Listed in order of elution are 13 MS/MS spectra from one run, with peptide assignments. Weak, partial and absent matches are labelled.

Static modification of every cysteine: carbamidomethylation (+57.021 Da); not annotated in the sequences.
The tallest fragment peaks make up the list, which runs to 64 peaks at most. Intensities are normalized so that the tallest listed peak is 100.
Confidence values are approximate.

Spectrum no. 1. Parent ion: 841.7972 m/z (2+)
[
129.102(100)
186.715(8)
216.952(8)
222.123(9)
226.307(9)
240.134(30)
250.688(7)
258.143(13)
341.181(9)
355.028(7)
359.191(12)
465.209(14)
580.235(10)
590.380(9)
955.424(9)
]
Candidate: EKTMSS(ph)DDEDCSAK, weak, 45%; alternatively EKTMS(ph)SDDEDCSAK, weak, 40%
Too few site-determining ions to place the modification firmly.
Source protein: Integrator complex subunit 10 (INTS10, Q9NVR2)
Location: 377-390
What each peak is, assuming the first: y1-H2O = 129.102 | b2-H2O = 240.134 | b2 = 258.143 | b3-H2O = 341.181 | b3 = 359.191 | y4 = 465.209 | y5 = 580.235

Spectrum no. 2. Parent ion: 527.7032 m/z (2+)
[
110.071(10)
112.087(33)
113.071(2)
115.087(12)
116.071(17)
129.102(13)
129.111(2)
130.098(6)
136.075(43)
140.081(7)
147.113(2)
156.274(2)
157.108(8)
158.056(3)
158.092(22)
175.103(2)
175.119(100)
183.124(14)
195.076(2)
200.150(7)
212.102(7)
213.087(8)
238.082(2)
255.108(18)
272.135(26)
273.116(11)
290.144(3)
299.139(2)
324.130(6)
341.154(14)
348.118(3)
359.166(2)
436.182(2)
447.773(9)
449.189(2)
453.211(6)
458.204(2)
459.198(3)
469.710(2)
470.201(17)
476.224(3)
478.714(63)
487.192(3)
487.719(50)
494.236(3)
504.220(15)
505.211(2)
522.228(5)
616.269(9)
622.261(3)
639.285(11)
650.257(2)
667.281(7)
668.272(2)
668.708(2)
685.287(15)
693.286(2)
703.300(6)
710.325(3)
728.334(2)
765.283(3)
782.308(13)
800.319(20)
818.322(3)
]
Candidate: RDS(ph)YYDR, very strong, 99%
Modifications: phosphorylation on S3
Mass error: +0.1 ppm
Intensity explained: 62%
Source protein: Transformer-2 protein homolog alpha (TRA2A, Q13595)
Location: 234-240
What each peak is: R-NH3 immonium = 112.087 | a1 = 129.111 | Y immonium = 136.075 | y1-H2O = 157.108 | y1-NH3 = 158.092 | y1 = 175.119 | b2-NH3 = 255.108 | b2 = 272.135 | y2-NH3 = 273.116 | y2 = 290.144 | b3-H3PO4 = 341.154 | y3-NH3 = 436.182 | y3 = 453.211 | prec-H3PO4++ = 478.714 | b4-H3PO4 = 504.220 | y4 = 616.269 | b5-H3PO4 = 667.281 | y5-H3PO4 = 685.287 | b6-H3PO4 = 782.308 | y6-H3PO4 = 800.319

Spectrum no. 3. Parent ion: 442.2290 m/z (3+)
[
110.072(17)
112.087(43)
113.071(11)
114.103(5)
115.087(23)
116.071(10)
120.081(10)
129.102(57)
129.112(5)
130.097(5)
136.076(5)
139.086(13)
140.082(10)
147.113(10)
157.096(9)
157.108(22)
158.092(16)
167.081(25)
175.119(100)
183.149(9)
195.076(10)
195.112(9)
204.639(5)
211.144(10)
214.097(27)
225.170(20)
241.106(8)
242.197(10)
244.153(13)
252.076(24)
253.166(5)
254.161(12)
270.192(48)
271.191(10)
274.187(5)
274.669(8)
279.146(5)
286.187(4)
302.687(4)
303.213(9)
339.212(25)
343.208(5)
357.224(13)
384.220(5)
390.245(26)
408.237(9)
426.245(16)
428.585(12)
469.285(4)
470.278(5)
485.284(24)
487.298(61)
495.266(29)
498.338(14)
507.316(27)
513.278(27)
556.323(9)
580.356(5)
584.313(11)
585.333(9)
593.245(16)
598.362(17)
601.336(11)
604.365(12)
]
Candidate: RLSS(ph)SLNPSKR, moderate, 70%; alternatively RLSSS(ph)LNPSKR, very weak, 20%; alternatively RLS(ph)SSLNPSKR, very weak, 10%
Too few site-determining ions to place the modification firmly.
Source protein: Serine/threonine-protein kinase ATR (ATR, Q13535)
Location: 433-443
What each peak is, assuming the first: R-NH3 immonium = 112.087 | a1 = 129.112 | y1-H2O = 157.108 | y1-NH3 = 158.092 | y1 = 175.119 | a2 = 242.197 | y4++ = 244.153 | b2-NH3 = 253.166 | b2 = 270.192 | y2-NH3 = 286.187 | y2 = 303.213 | b3-H2O = 339.212 | b3 = 357.224 | y3 = 390.245 | b4-H3PO4 = 426.245 | y4-H2O = 469.285 | y4 = 487.298 | b5-H3PO4 = 513.278 | y5-NH3 = 584.313 | b5-H2O = 593.245 | y5 = 601.336

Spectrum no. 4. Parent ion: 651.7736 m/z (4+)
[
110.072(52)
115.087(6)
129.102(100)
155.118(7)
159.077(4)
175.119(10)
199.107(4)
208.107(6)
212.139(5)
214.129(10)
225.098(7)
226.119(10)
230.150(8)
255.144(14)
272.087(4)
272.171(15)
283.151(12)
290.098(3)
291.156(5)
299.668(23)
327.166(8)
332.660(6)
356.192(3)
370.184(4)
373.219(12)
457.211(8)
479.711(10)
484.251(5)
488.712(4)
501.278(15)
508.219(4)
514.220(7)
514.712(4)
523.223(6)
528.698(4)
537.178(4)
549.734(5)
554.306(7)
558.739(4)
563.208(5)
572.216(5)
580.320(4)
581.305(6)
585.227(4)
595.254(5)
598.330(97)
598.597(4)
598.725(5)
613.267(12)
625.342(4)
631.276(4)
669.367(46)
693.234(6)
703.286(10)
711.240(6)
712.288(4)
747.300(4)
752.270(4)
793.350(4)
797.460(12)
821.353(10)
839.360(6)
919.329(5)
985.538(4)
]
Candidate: RGS(ph)SSSSPEHS(ph)ASSDSTKAPQTPR, very weak, 25%; alternatively RGS(ph)SSSSPEHSAS(ph)SDSTKAPQTPR, very weak, 15%; alternatively RGS(ph)SSSSPEHSASS(ph)DSTKAPQTPR, very weak, 15%; alternatively RGS(ph)SSSS(ph)PEHSASSDSTKAPQTPR, very weak, 5%
Too few site-determining ions to place the modification firmly.
What each peak is, assuming the first: H immonium = 110.072 | int(AS) = 159.077 | y1 = 175.119 | int(TP) = 199.107 | int(TK-H2O) = 212.139 | b2 = 214.129 | int(PQ) = 226.119 | int(TK) = 230.150 | y2-NH3 = 255.144 | int(SSD-H2O) = 272.087 | y2 = 272.171 | b3-H3PO4 = 283.151 | int(SSD) = 290.098 | y5-NH3++ = 291.156 | y5++ = 299.668 | int(PQT) = 327.166 | y3-NH3 = 356.192 | b4-H3PO4 = 370.184 | y3 = 373.219 | b5-H3PO4 = 457.211 | y4-NH3 = 484.251 | y4 = 501.278 | b5-H2O = 537.178 | y5-H2O = 580.320 | y5-NH3 = 581.305 | y5 = 598.330 | b7-H3PO4 = 631.276 | y6 = 669.367 | b7-H2O = 711.240 | y7 = 797.460 | y9 = 985.538

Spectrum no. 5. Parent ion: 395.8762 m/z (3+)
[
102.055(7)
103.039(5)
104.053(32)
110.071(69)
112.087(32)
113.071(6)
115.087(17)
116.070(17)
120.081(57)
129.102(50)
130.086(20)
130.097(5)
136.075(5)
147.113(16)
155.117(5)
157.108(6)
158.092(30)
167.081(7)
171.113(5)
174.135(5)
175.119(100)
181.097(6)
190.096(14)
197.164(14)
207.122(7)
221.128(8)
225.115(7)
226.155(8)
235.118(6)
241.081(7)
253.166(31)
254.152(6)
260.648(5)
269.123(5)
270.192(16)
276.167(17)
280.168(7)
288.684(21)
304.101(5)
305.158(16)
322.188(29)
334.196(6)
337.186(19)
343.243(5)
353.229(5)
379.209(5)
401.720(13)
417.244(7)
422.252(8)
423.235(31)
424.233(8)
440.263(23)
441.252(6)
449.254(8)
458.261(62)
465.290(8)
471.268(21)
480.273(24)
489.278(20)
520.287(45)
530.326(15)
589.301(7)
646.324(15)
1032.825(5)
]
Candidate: KIRTS(ph)PTFR, strong, 95%; alternatively KIRT(ph)SPTFR, very weak, 5%
Too few site-determining ions to place the modification firmly.
Modifications: phosphorylation on S5
Mass error: +0.1 ppm
Intensity explained: 34%
Source protein: Large ribosomal subunit protein uL23 (RPL23A, P62750)
Location: 39-47
What each peak is, assuming the first: R-NH3 immonium = 112.087 | F immonium = 120.081 | y1-H2O = 157.108 | y1-NH3 = 158.092 | y1 = 175.119 | y4++ = 260.648 | y2-NH3 = 305.158 | y2 = 322.188 | y3 = 423.235 | y8-H3PO4++ = 480.273 | y4 = 520.287

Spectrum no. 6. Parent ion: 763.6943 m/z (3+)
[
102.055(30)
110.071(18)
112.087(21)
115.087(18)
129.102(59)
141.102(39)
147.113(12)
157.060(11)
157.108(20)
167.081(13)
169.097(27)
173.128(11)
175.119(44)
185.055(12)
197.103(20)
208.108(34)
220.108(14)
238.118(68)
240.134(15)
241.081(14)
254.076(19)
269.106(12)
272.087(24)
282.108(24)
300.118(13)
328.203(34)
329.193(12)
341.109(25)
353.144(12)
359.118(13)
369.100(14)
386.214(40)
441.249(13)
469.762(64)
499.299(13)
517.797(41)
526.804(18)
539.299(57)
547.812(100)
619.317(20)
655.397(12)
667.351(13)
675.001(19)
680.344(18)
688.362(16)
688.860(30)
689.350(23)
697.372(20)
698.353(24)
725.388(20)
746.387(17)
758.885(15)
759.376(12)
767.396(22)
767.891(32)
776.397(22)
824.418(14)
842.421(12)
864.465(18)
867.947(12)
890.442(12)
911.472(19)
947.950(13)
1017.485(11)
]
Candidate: APSDSSLGT(ph)PSDGRPELRGPGR, weak, 40%; alternatively APSDSSLGTPS(ph)DGRPELRGPGR, very weak, 20%; alternatively APSDSS(ph)LGTPSDGRPELRGPGR, very weak, 10%; alternatively APS(ph)DSSLGTPSDGRPELRGPGR, very weak, 10%
Too few site-determining ions to place the modification firmly.
What each peak is, assuming the first: E immonium = 102.055 | R-NH3 immonium = 112.087 | a2 = 141.102 | y1-H2O = 157.108 | b2 = 169.097 | y1 = 175.119 | b3-H2O = 238.118 | int(PSD-H2O) = 282.108 | int(PSD) = 300.118 | y6++ = 328.203 | y3 = 329.193 | b4-H2O = 353.144 | y4 = 386.214 | y8++ = 441.249 | y10-NH3++ = 539.299 | y10++ = 547.812 | y6 = 655.397 | y13-H2O++ = 688.362 | y13-NH3++ = 688.860 | y13++ = 697.372 | y15-H3PO4++ = 767.396 | y15-H3PO4++ 13C = 767.891 | y8-NH3 = 864.465 | y19++ = 1017.485

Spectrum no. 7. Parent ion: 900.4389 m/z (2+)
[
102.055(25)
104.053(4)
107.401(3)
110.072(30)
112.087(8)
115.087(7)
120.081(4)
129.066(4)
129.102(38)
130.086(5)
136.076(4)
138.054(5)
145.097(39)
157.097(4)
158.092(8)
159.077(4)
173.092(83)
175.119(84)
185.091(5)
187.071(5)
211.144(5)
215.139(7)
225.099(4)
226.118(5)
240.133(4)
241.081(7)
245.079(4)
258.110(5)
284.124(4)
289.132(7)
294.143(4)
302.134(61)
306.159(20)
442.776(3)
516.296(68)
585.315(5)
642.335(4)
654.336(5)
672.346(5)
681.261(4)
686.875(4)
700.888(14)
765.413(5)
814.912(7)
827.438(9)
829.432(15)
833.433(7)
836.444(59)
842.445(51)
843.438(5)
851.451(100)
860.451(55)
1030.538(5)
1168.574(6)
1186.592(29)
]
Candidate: TAEISSTALRSS(ph)PIMR, strong, 85%
Modifications: phosphorylation on S12
Mass error: -0.9 ppm
Intensity explained: 57%
Source protein: Inositol hexakisphosphate and diphosphoinositol-pentakisphosphate kinase 2 (PPIP5K2, O43314)
Location: 1161-1176
What each peak is: E immonium = 102.055 | M immonium = 104.053 | R-NH3 immonium = 112.087 | a2 = 145.097 | y1-NH3 = 158.092 | b2 = 173.092 | y1 = 175.119 | int(PI) = 211.144 | b3-H2O = 284.124 | y2-NH3 = 289.132 | b3 = 302.134 | y2 = 306.159 | y4 = 516.296 | y5-H3PO4 = 585.315 | b13-H3PO4++ = 642.335 | y6-H3PO4 = 672.346 | y13-H3PO4++ = 700.888 | y14-H3PO4++ = 765.413 | prec-H3PO4++ = 851.451

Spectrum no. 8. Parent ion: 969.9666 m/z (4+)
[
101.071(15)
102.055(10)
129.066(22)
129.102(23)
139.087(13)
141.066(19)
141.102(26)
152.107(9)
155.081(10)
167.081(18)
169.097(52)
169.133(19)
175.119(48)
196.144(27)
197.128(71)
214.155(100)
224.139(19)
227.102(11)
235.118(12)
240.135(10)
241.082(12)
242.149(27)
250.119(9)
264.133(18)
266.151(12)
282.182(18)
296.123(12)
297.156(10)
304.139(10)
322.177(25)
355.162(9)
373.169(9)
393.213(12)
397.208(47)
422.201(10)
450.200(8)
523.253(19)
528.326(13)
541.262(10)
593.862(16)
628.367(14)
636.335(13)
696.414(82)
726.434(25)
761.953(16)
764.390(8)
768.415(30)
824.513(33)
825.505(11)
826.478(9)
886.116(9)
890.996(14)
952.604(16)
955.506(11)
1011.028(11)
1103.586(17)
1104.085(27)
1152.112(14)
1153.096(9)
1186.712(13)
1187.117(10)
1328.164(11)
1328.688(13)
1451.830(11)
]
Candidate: QLPALDGSLMGPES(ph)PPAQEEEAPVS(ph)PHKKPAPQKR, moderate, 70%; alternatively QLPALDGS(ph)LMGPESPPAQEEEAPVS(ph)PHKKPAPQKR, very weak, 20%
Too few site-determining ions to place the modification firmly.
Source protein: Protein KRI1 homolog (KRI1, Q8N9T8)
Location: 615-649
What each peak is, assuming the first: a1 = 101.071 | E immonium = 102.055 | int(PA-CO) = 141.102 | int(GP) = 155.081 | int(PA) = 169.097 | int(PV-CO) = 169.133 | y1 = 175.119 | int(PV) = 197.128 | a2 = 214.155 | b2-H2O = 224.139 | int(PE) = 227.102 | int(PH) = 235.118 | b2 = 242.149 | int(PPA) = 266.151 | int(LPA) = 282.182 | int(PAQ) = 297.156 | b3-NH3 = 322.177 | int(LDGS) = 373.169 | b4-NH3 = 393.213 | int(PALD) = 397.208 | int(PPAQE) = 523.253 | y4 = 528.326 | int(PALDGS) = 541.262 | y10++ = 593.862 | y11-H3PO4++ = 628.367 | y6 = 696.414 | y13-H3PO4++ = 726.434 | y14-H3PO4++ = 761.953 | b8-H2O = 764.390 | y7 = 824.513 | y15-H3PO4++ = 826.478 | y16-H3PO4++ = 890.996 | y8 = 952.604 | y17-H3PO4++ = 955.506 | y20-H3PO4++ = 1103.586 | y20-H3PO4++ 13C = 1104.085 | y21-H3PO4++ = 1152.112 | y10 = 1186.712

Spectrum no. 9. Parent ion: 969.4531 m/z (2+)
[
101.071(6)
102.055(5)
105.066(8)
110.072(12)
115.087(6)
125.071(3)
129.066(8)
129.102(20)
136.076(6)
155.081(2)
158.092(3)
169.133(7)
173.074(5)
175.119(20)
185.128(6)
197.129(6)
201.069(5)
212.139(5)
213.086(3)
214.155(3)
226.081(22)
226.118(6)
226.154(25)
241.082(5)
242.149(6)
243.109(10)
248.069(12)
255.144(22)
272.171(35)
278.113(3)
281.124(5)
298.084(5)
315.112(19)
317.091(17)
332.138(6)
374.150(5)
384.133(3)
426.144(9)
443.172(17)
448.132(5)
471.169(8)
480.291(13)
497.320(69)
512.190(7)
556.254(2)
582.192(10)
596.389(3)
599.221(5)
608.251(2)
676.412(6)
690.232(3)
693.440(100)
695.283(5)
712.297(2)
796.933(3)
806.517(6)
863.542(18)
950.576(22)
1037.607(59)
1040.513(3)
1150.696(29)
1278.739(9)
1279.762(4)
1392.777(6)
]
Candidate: SCS(ph)MNQLSSGIPVPKPR, very strong, 99%
Modifications: phosphorylation on S3
Mass error: +0.8 ppm
Intensity explained: 68%
Source protein: Stromal interaction molecule 2 (STIM2, Q9P246)
Location: 678-694
What each peak is: Q immonium = 101.071 | y1-NH3 = 158.092 | int(PV-CO) = 169.133 | y1 = 175.119 | int(PV) = 197.129 | int(QL-CO) = 214.155 | int(PK) = 226.154 | int(QL) = 242.149 | int(NQ) = 243.109 | b2 = 248.069 | y2-NH3 = 255.144 | y2 = 272.171 | b3-H3PO4 = 317.091 | int(MNQ) = 374.150 | b4-H3PO4 = 448.132 | y4-NH3 = 480.291 | y4 = 497.320 | y5 = 596.389 | y6-NH3 = 676.412 | b6-H3PO4 = 690.232 | y6 = 693.440 | y15-H3PO4++ = 796.933 | y7 = 806.517 | y8 = 863.542 | y9 = 950.576 | y10 = 1037.607 | y11 = 1150.696 | y12 = 1278.739 | y13 = 1392.777

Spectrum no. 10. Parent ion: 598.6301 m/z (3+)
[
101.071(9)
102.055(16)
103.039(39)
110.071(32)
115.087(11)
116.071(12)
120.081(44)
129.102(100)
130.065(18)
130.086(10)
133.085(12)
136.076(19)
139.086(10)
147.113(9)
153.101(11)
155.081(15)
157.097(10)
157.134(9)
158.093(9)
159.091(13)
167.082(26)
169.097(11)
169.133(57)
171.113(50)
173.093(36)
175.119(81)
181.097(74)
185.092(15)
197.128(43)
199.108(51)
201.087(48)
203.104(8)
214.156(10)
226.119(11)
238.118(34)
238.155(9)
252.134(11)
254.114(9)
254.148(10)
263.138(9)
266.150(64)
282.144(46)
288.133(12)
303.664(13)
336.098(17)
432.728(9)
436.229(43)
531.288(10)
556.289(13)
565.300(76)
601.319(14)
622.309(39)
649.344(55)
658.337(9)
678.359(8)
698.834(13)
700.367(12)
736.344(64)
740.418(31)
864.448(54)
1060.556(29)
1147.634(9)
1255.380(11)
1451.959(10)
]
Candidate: VPTTPAS(ph)PVKNWGGFR, very strong, 99%
Modifications: phosphorylation on S7
Mass error: +1.3 ppm
Intensity explained: 38%
Source protein: Protein Jade-1 (JADE1, Q6IE81)
Location: 737-752
What each peak is: F immonium = 120.081 | y1-NH3 = 158.093 | W immonium = 159.091 | a2 = 169.133 | y1 = 175.119 | b2 = 197.128 | int(PAS(ph)) = 336.098 | y7++ = 432.728 | y4 = 436.229 | y10-H3PO4++ = 565.300 | y5 = 622.309 | y12-H3PO4++ = 649.344 | y6 = 736.344 | y7 = 864.448 | y9 = 1060.556

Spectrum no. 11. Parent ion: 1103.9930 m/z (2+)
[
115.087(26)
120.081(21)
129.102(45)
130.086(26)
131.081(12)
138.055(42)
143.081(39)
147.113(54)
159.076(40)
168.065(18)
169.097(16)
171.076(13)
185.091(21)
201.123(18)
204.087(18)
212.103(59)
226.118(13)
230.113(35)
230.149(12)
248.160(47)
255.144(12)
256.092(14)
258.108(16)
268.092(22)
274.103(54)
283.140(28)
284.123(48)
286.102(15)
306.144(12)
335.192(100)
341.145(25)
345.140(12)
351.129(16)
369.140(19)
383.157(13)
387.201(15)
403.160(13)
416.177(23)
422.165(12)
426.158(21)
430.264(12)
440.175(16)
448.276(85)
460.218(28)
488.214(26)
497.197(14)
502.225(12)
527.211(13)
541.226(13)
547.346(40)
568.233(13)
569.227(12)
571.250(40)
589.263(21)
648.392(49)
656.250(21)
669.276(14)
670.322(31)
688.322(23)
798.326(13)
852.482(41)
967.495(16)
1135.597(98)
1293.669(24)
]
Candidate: AASADSTT(ph)EGTPADGFTVLSTK, weak, 40%; alternatively AASADST(ph)TEGTPADGFTVLSTK, very weak, 35%; alternatively AASADS(ph)TTEGTPADGFTVLSTK, very weak, 20%
Too few site-determining ions to place the modification firmly.
Source protein: Core histone macro-H2A.1 (MACROH2A1, O75367)
Location: 168-189
What each peak is, assuming the first: a2 = 115.087 | F immonium = 120.081 | y1-H2O = 129.102 | y1-NH3 = 130.086 | int(AS-CO) = 131.081 | b2 = 143.081 | y1 = 147.113 | int(AS) = 159.076 | int(PA) = 169.097 | int(TV) = 201.123 | b3-H2O = 212.103 | b3 = 230.113 | y2-H2O = 230.149 | y2 = 248.160 | int(SAD-H2O) = 256.092 | int(SAD) = 274.103 | b4-H2O = 283.140 | int(PAD) = 284.123 | int(GFT) = 306.144 | y3 = 335.192 | int(PADG) = 341.145 | int(ASAD) = 345.140 | b5 = 416.177 | y4-H2O = 430.264 | y4 = 448.276 | int(PADGF) = 488.214 | y5 = 547.346 | int(PADGFT) = 589.263 | y6 = 648.392 | y8 = 852.482 | y11 = 1135.597 | y13 = 1293.669

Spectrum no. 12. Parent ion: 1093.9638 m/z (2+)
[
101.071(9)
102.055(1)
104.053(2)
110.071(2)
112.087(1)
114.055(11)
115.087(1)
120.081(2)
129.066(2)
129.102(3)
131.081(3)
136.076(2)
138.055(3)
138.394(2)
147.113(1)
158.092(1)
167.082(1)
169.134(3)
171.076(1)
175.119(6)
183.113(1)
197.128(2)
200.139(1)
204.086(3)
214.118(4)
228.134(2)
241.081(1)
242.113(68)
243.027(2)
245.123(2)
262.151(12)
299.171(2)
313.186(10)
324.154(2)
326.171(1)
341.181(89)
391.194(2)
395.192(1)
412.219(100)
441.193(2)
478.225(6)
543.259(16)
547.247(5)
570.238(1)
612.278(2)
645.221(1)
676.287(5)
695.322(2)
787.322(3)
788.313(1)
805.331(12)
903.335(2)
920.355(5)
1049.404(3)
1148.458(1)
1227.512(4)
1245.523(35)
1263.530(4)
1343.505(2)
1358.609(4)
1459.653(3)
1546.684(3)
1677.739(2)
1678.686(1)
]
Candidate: (ac)-AQVAMSTLPVEDEES(ph)SESR, very strong, 98%
Modifications: acetylation on the N-terminus and phosphorylation on S15
Mass error: +2.0 ppm
Intensity explained: 90%
Source protein: General transcription factor II-I (GTF2I, P78347)
Location: 2-20
What each peak is: Q immonium = 101.071 | E immonium = 102.055 | M immonium = 104.053 | R-NH3 immonium = 112.087 | b1 = 114.055 | y1-NH3 = 158.092 | int(PV-CO) = 169.134 | y1 = 175.119 | int(PV) = 197.128 | int(QV-CO) = 200.139 | a2 = 214.118 | int(QV) = 228.134 | b2 = 242.113 | y2-NH3 = 245.123 | y2 = 262.151 | int(QVA) = 299.171 | a3 = 313.186 | b3-NH3 = 324.154 | int(PVE) = 326.171 | b3 = 341.181 | y3 = 391.194 | b4-NH3 = 395.192 | b4 = 412.219 | y4 = 478.225 | b5 = 543.259 | y5-H3PO4 = 547.247 | int(PVEDE) = 570.238 | b6-H2O = 612.278 | y5 = 645.221 | y6-H3PO4 = 676.287 | y7-H3PO4 = 805.331 | y8-H3PO4 = 920.355 | y9-H3PO4 = 1049.404 | y11-H3PO4 = 1245.523 | y11 = 1343.505 | y12-H3PO4 = 1358.609 | y13-H3PO4 = 1459.653 | y14-H3PO4 = 1546.684 | y15-H3PO4 = 1677.739

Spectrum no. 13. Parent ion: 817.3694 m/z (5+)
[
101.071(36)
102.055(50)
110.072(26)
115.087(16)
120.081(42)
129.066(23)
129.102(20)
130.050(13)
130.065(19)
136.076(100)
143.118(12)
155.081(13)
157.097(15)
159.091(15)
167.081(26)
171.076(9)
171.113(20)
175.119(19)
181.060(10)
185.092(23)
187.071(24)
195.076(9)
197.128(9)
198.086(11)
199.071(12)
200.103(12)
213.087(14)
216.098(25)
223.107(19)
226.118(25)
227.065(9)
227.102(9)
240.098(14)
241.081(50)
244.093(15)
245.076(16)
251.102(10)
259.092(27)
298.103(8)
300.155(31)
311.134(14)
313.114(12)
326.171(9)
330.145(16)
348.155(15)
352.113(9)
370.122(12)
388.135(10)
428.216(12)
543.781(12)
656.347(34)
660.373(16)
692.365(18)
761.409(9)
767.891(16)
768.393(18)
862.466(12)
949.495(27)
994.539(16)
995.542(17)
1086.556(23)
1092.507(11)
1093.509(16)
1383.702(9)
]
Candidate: QAQSS(ph)PPWSYDQSYPSYLSQMTSPSIHSTTPLSSTR, very weak, 15%; alternatively QAQSSPPWSYDQSYPSY(ph)LSQMTSPSIHSTTPLSSTR, very weak, 10%; alternatively QAQSSPPWSYDQSY(ph)PSYLSQMTSPSIHSTTPLSSTR, very weak, 10%; alternatively QAQSSPPWSY(ph)DQSYPSYLSQMTSPSIHSTTPLSSTR, very weak, 5%
Too few site-determining ions to place the modification firmly.
What each peak is, assuming the first: a1 = 101.071 | H immonium = 110.072 | Y immonium = 136.076 | W immonium = 159.091 | y1 = 175.119 | b2 = 200.103 | int(TTP) = 300.155 | b3-NH3 = 311.134 | int(SYP-H2O) = 330.145 | int(SYP) = 348.155 | y10++ = 543.781 | y6 = 660.373 | y13++ = 692.365 | y7 = 761.409 | y8 = 862.466 | y9 = 949.495 | y10 = 1086.556

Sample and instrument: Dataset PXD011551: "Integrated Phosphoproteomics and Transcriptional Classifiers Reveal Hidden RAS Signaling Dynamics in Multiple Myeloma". The sample comes from Homo sapiens. Phosphoproteomics of human multiple myeloma cell lines to study RAS-related signaling. Here two lines, MM.1S and AMO-1, are profiled in three biological replicates each, label-free. Conditions of this sample: health: multiple myeloma; strain: MM.1S; extract: phosphopeptide enrichment (Fe3+-IMAC). The digesting enzyme was trypsin. The instrument was Q Exactive Plus, and the fragmentation method was HCD.